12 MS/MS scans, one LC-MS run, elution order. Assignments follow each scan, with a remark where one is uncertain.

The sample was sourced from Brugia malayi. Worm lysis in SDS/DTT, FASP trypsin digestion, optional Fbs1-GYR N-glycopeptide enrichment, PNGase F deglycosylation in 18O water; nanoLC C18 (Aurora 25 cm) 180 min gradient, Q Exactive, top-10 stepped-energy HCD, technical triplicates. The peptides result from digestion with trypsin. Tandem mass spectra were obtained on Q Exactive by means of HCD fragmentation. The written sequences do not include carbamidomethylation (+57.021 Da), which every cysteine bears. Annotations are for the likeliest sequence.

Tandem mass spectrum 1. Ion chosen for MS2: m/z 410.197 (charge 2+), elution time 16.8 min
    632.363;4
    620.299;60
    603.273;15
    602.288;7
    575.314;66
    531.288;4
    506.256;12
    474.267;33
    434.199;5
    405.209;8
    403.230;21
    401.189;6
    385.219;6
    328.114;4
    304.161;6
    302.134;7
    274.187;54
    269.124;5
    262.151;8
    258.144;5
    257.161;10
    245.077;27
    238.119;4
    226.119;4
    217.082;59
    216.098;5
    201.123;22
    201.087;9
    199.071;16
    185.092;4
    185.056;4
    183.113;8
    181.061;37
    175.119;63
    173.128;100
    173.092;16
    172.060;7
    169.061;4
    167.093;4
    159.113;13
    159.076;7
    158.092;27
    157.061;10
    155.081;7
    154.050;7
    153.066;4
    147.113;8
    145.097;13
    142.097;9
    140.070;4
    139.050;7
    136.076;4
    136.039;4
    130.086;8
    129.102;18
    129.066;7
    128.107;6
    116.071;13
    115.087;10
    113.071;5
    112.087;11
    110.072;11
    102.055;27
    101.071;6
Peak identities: 175.12 -> y1 +R, 274.19 -> y2 +V, 403.23 -> y3 +E, 474.27 -> y4 +A, 575.31 -> y5 +T, 245.08 -> b2 +DE, 158.09 -> y1-NH3, 257.16 -> y2-NH3, 385.22 -> y3-H2O, 328.11 -> b3-H2O, 217.08 -> a2, 401.19 -> p-H2O^2, 302.13 -> internal-ETA, 102.06 -> immonium E, 112.09 -> immonium R-NH3
Rank 1: DETAEVR, probability 90%
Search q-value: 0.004 | From protein: Protein phosphatase PP2A regulatory subunit A (bma-paa-1, A0A0J9XLP4) | Position in protein: 379-385 | Protein's organism: Brugia malayi | Measured neutral mass: 818.379 Da

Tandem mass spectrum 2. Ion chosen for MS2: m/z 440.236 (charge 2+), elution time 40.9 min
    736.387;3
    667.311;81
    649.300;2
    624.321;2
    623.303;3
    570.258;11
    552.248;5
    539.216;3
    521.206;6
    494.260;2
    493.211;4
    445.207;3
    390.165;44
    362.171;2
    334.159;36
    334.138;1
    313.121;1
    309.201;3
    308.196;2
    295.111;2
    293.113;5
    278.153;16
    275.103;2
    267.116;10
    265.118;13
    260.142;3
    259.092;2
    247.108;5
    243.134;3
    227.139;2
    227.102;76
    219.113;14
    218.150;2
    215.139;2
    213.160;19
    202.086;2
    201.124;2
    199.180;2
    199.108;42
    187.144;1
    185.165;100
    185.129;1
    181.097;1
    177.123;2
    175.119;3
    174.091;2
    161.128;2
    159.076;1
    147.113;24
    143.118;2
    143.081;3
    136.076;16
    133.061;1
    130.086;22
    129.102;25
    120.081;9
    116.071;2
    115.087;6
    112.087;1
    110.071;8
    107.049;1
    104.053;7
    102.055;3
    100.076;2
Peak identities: 147.11 -> y1 +K, 278.15 -> y2 +M, 570.26 -> y4 +EY, 667.31 -> y5 +P, 334.16 -> y5^2, 213.16 -> b2 +LV, 129.10 -> y1-H2O, 130.09 -> y1-NH3, 260.14 -> y2-H2O, 552.25 -> y4-H2O, 649.30 -> y5-H2O, 185.17 -> a2, 199.11 -> internal-PE-CO, 227.10 -> internal-PE, 265.12 -> internal-EY-CO, 267.12 -> internal-YM-CO, 275.10 -> internal-EY-H2O, 293.11 -> internal-EY, 295.11 -> internal-YM, 390.17 -> internal-PEY, 521.21 -> internal-PEYM, 102.06 -> immonium E, 104.05 -> immonium M, 136.08 -> immonium Y
Rank 1: LVPEYMK, probability 45% or another sequence or form, probability 55%
Measured neutral mass: 878.457 Da

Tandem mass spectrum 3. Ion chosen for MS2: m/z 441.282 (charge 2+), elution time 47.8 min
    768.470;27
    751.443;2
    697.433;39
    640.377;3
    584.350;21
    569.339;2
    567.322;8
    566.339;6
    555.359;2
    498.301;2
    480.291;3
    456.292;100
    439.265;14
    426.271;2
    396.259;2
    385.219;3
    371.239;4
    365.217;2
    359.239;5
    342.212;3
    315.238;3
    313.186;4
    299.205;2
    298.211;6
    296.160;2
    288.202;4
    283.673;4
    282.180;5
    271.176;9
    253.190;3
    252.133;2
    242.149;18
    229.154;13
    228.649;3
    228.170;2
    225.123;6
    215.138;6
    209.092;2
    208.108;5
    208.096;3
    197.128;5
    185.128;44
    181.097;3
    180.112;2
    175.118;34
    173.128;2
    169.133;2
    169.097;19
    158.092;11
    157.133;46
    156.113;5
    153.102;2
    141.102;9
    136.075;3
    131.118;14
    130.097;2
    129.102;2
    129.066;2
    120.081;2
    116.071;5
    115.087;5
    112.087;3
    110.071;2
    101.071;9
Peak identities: none
Rank 1: unassigned
Measured neutral mass: 880.549 Da

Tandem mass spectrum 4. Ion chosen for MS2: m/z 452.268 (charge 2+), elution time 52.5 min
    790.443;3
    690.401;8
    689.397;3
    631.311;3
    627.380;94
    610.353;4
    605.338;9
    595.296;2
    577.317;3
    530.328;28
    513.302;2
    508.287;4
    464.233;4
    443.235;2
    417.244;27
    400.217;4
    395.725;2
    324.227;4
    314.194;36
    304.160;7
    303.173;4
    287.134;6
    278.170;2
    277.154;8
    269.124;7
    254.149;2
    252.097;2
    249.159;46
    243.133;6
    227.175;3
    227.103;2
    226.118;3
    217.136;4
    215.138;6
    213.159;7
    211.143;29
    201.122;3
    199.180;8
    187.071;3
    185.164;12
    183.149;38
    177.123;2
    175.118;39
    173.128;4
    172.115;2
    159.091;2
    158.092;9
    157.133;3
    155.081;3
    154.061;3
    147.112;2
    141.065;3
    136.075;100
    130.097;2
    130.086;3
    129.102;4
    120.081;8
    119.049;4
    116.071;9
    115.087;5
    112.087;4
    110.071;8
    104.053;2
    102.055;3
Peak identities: 175.12 -> y1 +R, 304.16 -> y2 +E, 417.24 -> y3 +I, 530.33 -> y4 +L, 627.38 -> y5 +P, 314.19 -> y5^2, 790.44 -> y6 +Y, 395.73 -> y6^2, 277.15 -> b2 +IY, 158.09 -> y1-NH3, 287.13 -> y2-NH3, 400.22 -> y3-NH3, 513.30 -> y4-NH3, 610.35 -> y5-NH3, 249.16 -> a2, 183.15 -> internal-PL-CO, 199.18 -> internal-LI-CO, 211.14 -> internal-PL, 215.14 -> internal-IE-CO, 227.18 -> internal-LI, 243.13 -> internal-IE, 324.23 -> internal-PLI, 102.06 -> immonium E, 112.09 -> immonium R-NH3, 136.08 -> immonium Y
Rank 1: IYPLIER, probability 95%
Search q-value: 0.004 | Measured neutral mass: 902.521 Da

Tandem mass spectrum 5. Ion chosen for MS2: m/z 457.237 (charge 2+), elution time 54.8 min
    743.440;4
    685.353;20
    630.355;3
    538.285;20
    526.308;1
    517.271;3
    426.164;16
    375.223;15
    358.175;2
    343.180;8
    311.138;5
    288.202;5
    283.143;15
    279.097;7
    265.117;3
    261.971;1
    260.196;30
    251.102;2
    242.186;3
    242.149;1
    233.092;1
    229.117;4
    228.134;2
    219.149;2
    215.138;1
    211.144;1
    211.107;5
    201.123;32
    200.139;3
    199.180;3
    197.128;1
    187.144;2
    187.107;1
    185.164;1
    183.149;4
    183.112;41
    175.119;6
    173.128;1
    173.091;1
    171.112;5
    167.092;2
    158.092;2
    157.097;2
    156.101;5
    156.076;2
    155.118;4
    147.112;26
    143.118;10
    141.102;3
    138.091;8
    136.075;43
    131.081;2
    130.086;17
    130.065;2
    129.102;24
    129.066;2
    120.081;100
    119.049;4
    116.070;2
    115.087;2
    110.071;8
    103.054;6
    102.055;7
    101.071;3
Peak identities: 147.11 -> y1 +K, 260.20 -> y2 +L, 375.22 -> y3 +D, 538.29 -> y4 +Y, 685.35 -> y5 +F, 343.18 -> y5^2, 229.12 -> b2 +EV, 129.10 -> y1-H2O, 130.09 -> y1-NH3, 242.19 -> y2-H2O, 211.11 -> b2-H2O, 358.18 -> b3-H2O, 102.06 -> a1, 201.12 -> a2, 251.10 -> internal-YD-CO, 279.10 -> internal-YD, 283.14 -> internal-FY-CO, 311.14 -> internal-FY, 426.16 -> internal-FYD, 120.08 -> immonium F, 136.08 -> immonium Y
Rank 1: EVFYDLK, probability 85% or another sequence or form, probability 15%
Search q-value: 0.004 | From protein: Probable ATP-dependent RNA helicase DDX23 (Bma-ddx-23, A0A0J9Y3N8) | Position in protein: 704-710 | Protein's organism: Brugia malayi | Measured neutral mass: 912.459 Da

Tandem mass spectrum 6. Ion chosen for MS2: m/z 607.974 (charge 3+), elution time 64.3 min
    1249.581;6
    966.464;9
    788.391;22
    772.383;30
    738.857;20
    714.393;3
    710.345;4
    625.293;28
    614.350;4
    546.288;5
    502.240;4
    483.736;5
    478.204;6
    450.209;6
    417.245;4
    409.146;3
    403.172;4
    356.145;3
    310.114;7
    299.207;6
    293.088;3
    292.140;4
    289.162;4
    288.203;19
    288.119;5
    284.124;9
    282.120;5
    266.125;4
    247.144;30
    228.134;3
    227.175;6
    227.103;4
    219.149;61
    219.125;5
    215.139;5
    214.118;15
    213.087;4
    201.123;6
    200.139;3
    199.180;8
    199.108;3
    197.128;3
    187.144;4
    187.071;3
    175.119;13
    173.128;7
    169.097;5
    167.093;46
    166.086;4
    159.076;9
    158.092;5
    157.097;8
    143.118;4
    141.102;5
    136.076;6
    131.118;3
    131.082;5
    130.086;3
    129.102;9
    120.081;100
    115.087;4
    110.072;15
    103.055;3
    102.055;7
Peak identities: none
Rank 1: unknown
Measured neutral mass: 1820.900 Da

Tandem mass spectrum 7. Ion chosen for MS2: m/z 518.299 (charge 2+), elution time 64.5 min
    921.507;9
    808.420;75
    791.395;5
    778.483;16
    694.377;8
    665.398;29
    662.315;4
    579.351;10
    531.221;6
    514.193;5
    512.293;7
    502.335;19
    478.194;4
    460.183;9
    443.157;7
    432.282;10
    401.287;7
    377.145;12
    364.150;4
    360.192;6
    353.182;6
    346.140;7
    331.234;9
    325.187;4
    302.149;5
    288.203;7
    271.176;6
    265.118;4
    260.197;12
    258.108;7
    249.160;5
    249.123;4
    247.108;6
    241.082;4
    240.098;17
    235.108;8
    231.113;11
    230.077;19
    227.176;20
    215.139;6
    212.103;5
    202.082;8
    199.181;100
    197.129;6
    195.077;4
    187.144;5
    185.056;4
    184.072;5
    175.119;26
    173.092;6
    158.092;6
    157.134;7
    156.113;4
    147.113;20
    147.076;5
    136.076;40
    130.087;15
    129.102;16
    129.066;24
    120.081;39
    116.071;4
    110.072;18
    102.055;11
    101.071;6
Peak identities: 175.12 -> y1 +R, 288.20 -> y2 +L, 401.29 -> y3 +L, 502.34 -> y4 +T, 665.40 -> y5 +Y, 778.48 -> y6 +I, 258.11 -> b2 +EQ, 158.09 -> y1-NH3, 271.18 -> y2-NH3, 240.10 -> b2-H2O, 241.08 -> b2-NH3, 353.18 -> b3-H2O, 102.06 -> a1, 101.07 -> immonium Q, 136.08 -> immonium Y
Rank 1: EQIYTLLR, probability 90%
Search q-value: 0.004 | From protein: Enhancer of rudimentary homolog (Bm5886, A0A1P6C610) | Position in protein: 90-97 | Protein's organism: Brugia malayi | Measured neutral mass: 1034.583 Da
Likely also present: LINDFTALK (2+, m/z 517.80): 147.11 -> y1, 227.18 -> b2, 260.20 -> y2, 331.23 -> y3, 432.28 -> y4, 579.35 -> y5, 694.38 -> y6, 808.42 -> y7, 921.51 -> y8

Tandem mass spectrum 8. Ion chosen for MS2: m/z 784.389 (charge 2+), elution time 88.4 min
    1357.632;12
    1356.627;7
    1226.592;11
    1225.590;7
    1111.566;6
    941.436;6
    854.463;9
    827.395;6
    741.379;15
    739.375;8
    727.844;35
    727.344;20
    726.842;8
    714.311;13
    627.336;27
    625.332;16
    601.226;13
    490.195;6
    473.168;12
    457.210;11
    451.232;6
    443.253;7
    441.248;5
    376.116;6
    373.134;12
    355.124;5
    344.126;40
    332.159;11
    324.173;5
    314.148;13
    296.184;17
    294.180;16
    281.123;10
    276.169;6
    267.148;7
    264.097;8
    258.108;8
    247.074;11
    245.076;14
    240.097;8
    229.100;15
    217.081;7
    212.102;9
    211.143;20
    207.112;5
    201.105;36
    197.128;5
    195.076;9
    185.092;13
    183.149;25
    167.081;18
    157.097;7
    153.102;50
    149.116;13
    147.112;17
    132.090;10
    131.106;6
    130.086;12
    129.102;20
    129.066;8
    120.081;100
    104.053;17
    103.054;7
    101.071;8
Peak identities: none
Rank 1: unassigned
Measured neutral mass: 1566.763 Da

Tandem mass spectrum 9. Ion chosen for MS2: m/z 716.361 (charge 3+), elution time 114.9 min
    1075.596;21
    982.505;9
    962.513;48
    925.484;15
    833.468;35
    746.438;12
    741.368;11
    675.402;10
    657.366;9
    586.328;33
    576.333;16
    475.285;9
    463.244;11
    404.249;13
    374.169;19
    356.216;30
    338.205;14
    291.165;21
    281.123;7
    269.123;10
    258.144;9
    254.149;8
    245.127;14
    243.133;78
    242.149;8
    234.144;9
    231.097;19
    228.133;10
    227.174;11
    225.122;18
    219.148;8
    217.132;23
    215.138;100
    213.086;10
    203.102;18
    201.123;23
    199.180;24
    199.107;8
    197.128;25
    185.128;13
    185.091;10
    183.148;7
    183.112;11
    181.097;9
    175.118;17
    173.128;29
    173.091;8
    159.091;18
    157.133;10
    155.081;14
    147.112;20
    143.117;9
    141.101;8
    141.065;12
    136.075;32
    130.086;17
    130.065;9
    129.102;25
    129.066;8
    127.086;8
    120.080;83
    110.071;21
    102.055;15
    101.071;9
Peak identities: 175.12 -> y1 +R, 586.33 -> y5, 657.37 -> y6 +A, 925.48 -> y9 +PGN, 463.24 -> y9^2, 982.51 -> y10 +G, 231.10 -> b2 +TE, 213.09 -> b2-H2O, 203.10 -> a2, 102.06 -> immonium E, 120.08 -> immonium F
Rank 1: TETPFEIFVTGPGNAPSNIR, probability 90%
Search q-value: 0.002 | From protein: Uncharacterized protein (Bma-dig-1, A0A4E9F4E4) | Position in protein: 1577-1596 | Protein's organism: Brugia malayi | Measured neutral mass: 2146.061 Da
Likely also present: ELLIESAVTALGSK (2+, m/z 715.91): 147.11 -> y1, 234.14 -> y2, 243.13 -> b2, 291.17 -> y3, 356.22 -> b3, 404.25 -> y4, 475.29 -> y5, 576.33 -> y6, 675.40 -> y7, 746.44 -> y8, 833.47 -> y9, 962.51 -> y10, 1075.60 -> y11

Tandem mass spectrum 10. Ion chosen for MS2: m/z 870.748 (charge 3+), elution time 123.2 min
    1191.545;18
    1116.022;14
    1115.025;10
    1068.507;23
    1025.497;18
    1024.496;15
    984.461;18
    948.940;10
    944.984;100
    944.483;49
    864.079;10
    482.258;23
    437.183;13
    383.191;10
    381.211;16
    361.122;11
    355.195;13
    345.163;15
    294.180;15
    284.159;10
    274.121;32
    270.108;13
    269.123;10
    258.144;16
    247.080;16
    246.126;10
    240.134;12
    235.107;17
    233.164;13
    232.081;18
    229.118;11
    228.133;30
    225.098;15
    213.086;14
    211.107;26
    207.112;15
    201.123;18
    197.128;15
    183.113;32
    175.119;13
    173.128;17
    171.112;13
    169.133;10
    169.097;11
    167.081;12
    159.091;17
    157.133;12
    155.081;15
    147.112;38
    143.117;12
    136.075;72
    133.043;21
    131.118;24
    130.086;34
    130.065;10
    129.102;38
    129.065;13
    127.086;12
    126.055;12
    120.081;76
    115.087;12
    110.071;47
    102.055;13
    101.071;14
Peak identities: none
Rank 1: no reliable match
Measured neutral mass: 2609.222 Da

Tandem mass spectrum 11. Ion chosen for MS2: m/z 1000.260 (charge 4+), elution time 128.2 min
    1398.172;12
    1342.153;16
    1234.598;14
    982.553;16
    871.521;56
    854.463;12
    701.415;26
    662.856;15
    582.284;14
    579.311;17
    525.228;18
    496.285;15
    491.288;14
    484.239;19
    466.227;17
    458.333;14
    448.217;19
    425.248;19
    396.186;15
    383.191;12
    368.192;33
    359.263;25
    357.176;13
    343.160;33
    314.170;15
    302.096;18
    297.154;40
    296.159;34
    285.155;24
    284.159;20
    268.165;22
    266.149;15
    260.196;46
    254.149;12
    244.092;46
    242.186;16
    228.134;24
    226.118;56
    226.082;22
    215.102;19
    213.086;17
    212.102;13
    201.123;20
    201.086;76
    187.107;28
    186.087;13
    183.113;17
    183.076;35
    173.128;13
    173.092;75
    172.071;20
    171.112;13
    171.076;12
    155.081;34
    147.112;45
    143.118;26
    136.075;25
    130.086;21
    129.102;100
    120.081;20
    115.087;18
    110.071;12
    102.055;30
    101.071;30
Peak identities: none
Rank 1: unidentified
Measured neutral mass: 3997.011 Da

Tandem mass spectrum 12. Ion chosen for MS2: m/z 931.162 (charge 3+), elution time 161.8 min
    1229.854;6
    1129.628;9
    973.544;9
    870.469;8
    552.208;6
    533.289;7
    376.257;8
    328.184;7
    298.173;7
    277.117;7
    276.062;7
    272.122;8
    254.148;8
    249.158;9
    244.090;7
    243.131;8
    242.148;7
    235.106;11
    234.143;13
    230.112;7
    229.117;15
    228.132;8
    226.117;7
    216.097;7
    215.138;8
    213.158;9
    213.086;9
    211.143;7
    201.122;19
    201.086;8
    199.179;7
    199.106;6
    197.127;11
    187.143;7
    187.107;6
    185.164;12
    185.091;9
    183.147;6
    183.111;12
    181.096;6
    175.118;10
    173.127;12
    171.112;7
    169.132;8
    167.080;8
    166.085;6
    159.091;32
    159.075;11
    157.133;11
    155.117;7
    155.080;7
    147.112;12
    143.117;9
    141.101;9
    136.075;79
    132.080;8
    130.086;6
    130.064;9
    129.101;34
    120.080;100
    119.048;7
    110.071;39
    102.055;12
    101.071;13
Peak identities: 147.11 -> y1 +K, 234.14 -> y2 +S, 533.29 -> y5 +DAL, 973.54 -> y9, 1129.63 -> y11 +GV, 211.14 -> b2 +IP, 298.17 -> b3 +S, 870.47 -> b8, 129.10 -> y1-H2O, 130.09 -> y1-NH3, 201.12 -> y4-NH3^2, 183.15 -> a2, 272.12 -> internal-GVD, 328.18 -> internal-VDL, 552.21 -> internal-LYCD, 101.07 -> immonium Q, 136.08 -> immonium Y
Rank 1: IPSLMQTVLYCDLQGVDLVLDALSK, probability 80% or another sequence or form, probability 20%
Measured neutral mass: 2790.464 Da